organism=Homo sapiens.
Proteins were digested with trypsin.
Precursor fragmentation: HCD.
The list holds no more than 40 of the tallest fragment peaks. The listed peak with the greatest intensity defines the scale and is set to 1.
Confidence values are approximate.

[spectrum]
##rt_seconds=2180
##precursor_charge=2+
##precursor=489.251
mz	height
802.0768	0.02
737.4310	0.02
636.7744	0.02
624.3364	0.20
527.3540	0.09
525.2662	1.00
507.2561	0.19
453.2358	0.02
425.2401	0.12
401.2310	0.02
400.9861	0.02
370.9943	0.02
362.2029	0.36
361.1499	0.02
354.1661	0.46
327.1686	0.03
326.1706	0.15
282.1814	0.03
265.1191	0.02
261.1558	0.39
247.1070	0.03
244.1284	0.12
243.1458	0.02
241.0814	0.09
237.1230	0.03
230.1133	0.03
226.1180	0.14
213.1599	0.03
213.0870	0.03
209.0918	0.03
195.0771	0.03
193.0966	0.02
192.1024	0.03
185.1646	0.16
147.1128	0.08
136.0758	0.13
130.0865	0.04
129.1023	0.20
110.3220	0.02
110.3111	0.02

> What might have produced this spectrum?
{"[-17.0265]-QELVYTNK": 0.99}

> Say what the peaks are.
147.1128 -> y1, 261.1558 -> y2, 362.2029 -> y3, 525.2662 -> y4, 624.3364 -> y5, 241.0814 -> b2, 354.1661 -> b3, 453.2358 -> b4, 129.1023 -> y1-18, 130.0865 -> y1-17, 243.1458 -> y2-18, 244.1284 -> y2-17, 507.2561 -> y4-18, 213.0870 -> a2, 326.1706 -> a3, 425.2401 -> a4, 185.1646 -> int LV-28, 213.1599 -> int LV, 237.1230 -> int YT-28, 247.1070 -> int YT-18, 265.1191 -> int YT, 136.0758 -> imm(Y)

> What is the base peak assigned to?
At m/z 525.2662: y4, corresponding to the last 4 residues (YTNK), charge 1+.